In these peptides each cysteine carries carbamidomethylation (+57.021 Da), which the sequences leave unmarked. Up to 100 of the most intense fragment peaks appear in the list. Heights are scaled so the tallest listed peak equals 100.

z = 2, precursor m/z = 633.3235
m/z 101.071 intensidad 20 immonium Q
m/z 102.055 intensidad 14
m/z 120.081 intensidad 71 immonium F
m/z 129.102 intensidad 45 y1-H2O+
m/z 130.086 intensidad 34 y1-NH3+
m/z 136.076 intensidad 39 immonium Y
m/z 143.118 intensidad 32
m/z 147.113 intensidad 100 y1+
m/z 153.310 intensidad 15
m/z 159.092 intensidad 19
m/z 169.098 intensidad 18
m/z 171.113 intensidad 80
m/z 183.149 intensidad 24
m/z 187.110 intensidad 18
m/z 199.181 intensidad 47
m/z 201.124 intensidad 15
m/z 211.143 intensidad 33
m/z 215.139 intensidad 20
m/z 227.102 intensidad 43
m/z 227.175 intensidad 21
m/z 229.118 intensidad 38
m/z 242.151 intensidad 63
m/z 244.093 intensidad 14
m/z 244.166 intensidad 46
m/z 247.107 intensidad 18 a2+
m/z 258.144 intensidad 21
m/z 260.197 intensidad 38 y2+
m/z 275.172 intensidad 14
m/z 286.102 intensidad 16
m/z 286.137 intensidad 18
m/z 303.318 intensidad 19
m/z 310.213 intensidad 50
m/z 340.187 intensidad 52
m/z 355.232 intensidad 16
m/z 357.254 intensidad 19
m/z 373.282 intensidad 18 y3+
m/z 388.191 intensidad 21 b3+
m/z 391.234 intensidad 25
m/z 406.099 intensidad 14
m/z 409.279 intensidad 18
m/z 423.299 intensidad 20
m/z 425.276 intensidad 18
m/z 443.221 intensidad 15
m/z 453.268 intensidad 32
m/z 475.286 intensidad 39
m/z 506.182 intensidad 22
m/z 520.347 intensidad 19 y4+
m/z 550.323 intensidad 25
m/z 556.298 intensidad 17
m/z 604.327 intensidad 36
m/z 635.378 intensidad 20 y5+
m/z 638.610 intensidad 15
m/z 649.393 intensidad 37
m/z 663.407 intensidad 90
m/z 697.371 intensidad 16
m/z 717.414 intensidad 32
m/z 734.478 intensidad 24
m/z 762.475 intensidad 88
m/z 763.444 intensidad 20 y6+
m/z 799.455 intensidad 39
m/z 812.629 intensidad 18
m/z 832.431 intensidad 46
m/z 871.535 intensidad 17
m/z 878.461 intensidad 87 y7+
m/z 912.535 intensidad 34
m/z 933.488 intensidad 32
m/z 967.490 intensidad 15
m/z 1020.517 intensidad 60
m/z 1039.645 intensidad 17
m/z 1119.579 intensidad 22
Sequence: (pyro)-QYIDQDFILK
Match confidence: secure
Molecular formula: C60H88N12O18
Calculated mass: 1264.6340 Da
Precursor mass error: -1.2 ppm
Share of listed intensity explained: 25%
Bonds covered: 7 of 9
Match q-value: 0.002
Stretches of unproven order: Q1-I3
Looks chimeric with: GLALLDDIVLPK, 2+, precursor 633.89. Ions: b2+ 171.113; b3+ 242.151; y2+ 244.166; b4+ 355.232; y7+ 799.455; y8+ 912.535

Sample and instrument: Digested with trypsin. Fragmented using HCD.